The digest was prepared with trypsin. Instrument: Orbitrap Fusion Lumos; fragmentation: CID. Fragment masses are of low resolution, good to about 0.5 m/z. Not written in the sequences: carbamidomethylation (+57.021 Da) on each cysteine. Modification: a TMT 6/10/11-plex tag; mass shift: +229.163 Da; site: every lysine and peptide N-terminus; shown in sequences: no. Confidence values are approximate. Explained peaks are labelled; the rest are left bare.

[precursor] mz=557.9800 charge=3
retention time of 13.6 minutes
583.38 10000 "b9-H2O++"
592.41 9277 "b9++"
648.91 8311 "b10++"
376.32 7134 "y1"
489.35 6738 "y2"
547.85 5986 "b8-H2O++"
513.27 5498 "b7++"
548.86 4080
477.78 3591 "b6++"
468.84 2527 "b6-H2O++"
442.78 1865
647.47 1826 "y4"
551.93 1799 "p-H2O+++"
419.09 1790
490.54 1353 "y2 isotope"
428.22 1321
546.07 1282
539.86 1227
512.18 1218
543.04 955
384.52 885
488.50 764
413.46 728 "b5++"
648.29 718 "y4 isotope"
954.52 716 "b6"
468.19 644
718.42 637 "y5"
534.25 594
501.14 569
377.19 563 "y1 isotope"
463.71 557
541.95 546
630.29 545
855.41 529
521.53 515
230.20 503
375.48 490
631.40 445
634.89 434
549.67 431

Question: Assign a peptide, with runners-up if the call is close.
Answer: HAQVCEASALK 99%

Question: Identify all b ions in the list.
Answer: b5, b6, b7, b9 and b10.

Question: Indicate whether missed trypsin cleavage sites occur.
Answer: None present.

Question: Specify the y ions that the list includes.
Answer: y1, y2, y4 and y5.

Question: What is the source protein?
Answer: DALR anticodon-binding domain-containing protein 3 (Dalrd3, Q6PJN8), residues 335 to 345.